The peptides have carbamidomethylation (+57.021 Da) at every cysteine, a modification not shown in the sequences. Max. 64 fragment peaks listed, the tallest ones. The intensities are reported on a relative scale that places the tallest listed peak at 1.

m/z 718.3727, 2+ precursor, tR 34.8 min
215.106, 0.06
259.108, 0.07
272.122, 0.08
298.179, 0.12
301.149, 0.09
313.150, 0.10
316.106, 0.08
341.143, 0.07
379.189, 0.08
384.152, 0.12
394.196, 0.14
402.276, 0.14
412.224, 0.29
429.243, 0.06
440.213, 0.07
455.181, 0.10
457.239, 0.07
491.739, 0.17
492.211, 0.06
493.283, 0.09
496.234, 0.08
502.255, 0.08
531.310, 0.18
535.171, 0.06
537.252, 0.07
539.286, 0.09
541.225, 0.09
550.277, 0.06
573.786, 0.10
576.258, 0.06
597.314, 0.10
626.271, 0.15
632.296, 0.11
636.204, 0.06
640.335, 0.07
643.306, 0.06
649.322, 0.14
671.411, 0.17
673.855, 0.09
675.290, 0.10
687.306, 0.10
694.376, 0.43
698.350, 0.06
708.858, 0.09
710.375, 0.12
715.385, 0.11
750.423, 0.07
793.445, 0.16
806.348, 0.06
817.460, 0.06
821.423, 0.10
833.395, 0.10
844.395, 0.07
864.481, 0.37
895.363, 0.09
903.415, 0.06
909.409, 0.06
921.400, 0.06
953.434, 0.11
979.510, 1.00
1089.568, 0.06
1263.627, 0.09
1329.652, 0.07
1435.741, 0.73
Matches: {"VGSNVDAVYEVGVK": "99%"}
Mods: none | Monoisotopic mass: 1434.7355 Da | Matched intensity: 44% | Precursor neutral mass: 1434.731 Da | Specificity: one end was not made by the enzyme | Stretches of unproven order: V1-G2, S3-V5, V11-K14
What each peak is: {"y4": 402.28, "y5": 531.31, "y6": 694.38, "y7": 793.45, "y8": 864.48, "y9": 979.51, "y12 2+": 640.34, "b5": 457.24, "b7": 643.31, "b4-NH3": 341.14, "b5-NH3": 440.21, "b7-NH3": 626.27, "a5": 429.24, "p": 1435.74, "internal-SNV": 301.15}

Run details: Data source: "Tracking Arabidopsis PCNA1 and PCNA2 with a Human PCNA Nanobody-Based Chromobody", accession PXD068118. The sample was sourced from Arabidopsis thaliana. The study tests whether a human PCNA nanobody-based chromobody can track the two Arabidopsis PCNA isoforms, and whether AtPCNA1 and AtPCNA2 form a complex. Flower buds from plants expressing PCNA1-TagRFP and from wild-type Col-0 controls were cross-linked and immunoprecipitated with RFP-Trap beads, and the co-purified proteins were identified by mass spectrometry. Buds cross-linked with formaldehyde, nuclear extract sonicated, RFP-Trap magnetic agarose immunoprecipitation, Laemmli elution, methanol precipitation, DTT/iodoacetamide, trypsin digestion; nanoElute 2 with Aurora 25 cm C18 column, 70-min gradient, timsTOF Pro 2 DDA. Sample details: material: flower buds; genotype: pPCNA1-PCNA1-TagRFP expressing; treatment: pull-down with RFP-Trap; extract: formaldehyde cross-linked RFP-Trap immunoprecipitate. Proteolytic enzyme: trypsin. Acquisition was done on timsTOF Pro 2.